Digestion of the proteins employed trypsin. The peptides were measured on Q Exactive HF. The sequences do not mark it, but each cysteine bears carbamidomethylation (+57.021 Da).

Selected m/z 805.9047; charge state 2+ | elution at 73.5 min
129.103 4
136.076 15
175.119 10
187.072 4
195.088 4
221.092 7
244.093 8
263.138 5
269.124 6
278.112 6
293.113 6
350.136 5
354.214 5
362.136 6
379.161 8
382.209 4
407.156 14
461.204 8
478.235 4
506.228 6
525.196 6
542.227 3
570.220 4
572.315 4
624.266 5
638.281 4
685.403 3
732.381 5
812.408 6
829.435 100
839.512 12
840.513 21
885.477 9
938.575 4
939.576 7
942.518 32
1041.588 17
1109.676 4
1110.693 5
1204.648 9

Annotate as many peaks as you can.
136.076 (Imm-Y) | 175.119 (y1+) | 187.072 (int. GE) | 221.092 (b2+) | 244.093 (int. GGE) | 263.138 (int. YV) | 269.124 (int. PGN) | 278.112 (b3+) | 293.113 (int. EY) | 350.136 (int. GEY) | 379.161 (a4+) | 382.209 (int. IPGN) | 407.156 (b4+) | 542.227 (a5+) | 570.220 (b5+) | 732.381 (y6+) | 812.408 (y7-NH3+) | 829.435 (y7+) | 942.518 (y8+) | 1041.588 (y9+) | 1204.648 (y10+)

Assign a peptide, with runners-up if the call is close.
YGGEYVIPGNILCR
Est. probability: 99%

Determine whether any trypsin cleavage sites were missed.
No missed cleavages.

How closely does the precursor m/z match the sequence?
Since the calculated m/z is 805.9034, the error works out to +1.6 ppm.

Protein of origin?
Large ribosomal subunit protein bL27 (rpmA, A0A1I7MTP5, Hyphomicrobium facile), residues 26 to 39 (not unique: other genes encoding it, 1).